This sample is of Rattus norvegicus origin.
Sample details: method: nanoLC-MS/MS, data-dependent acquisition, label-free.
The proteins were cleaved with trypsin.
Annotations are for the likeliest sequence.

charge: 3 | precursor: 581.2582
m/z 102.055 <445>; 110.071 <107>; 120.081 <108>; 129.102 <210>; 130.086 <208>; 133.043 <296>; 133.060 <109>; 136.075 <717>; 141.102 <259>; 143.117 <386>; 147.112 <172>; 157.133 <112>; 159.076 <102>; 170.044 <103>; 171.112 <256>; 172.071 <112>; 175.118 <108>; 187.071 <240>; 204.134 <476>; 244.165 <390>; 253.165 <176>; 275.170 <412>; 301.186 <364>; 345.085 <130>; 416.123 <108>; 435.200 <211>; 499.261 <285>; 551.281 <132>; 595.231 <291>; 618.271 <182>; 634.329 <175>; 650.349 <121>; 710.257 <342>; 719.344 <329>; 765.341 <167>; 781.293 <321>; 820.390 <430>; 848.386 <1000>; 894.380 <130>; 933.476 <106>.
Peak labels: none made
Top candidate: unknown